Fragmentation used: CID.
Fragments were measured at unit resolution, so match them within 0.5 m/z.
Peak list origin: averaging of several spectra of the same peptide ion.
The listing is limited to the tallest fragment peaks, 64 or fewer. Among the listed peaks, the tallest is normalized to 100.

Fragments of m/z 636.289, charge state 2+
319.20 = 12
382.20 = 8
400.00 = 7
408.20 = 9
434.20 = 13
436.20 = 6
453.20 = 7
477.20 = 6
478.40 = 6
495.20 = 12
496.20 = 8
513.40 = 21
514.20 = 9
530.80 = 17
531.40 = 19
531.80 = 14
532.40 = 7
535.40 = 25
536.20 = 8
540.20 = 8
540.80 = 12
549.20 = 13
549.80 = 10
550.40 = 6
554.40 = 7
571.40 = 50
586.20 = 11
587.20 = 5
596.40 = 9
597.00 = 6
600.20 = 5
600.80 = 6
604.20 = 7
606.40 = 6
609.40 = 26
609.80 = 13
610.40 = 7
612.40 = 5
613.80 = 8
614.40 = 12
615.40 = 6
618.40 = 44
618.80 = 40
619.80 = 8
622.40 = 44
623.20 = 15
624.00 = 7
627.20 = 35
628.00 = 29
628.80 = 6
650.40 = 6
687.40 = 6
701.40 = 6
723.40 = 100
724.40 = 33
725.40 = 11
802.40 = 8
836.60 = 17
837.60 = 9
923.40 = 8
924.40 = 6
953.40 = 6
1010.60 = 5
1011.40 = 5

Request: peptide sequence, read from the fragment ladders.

The 2+ precursor ion, m/z 636.289, has neutral mass 1270.563 Da.

Reading the y ions from the C-terminus, with water plus a proton (19.018) as the start:
y? 319.20: +300.18 = a gap, perhaps H + Y, or N + W
y? 434.20: +115.00 = D
y? 535.40: +101.20 = T
y? 622.40: +87.00 = S
y? 723.40: +101.00 = T
y? 836.60: +113.20 = L/I
y? 923.40: +86.80 = S
Delta mass, final y ion to intact peptide (MH+): 348.17 = an unread stretch

b-ion series, N-terminus onward, starting at 1.007 (a proton):
b? 436.20: +435.19 = an unread stretch
b? 650.40: +214.20 = a gap, perhaps D + V, or L/I + T
b? 953.40: +303.00 = a gap, perhaps F + R, or M(+15.99) + R
From the final b ion to the whole peptide (MH+ minus water): 300.16 = a gap, perhaps H + Y, or N + W

From these steps alone: [348.17]SLTSTD[300.18]. Mass does not tell L from I, so L stands for either.

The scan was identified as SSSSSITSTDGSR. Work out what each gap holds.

- SSSS: calculated 348.128, observed 348.17
- GSR: calculated 300.155, observed 300.18
Its calculated mass is 1270.564 Da, and the precursor gives 1270.563.

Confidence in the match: high, 99%
Ions assigned: {"y7": 723.40, "y6": 622.40, "prec-18^2": 627.20, "y7+i": 724.40, "y5": 535.40, "b6-18": 531.40, "y8": 836.60, "y4": 434.20, "y3": 319.20, "y8+i": 837.60, "a5": 408.20, "y9": 923.40, "b10": 953.40, "b5": 436.20, "b7": 650.40}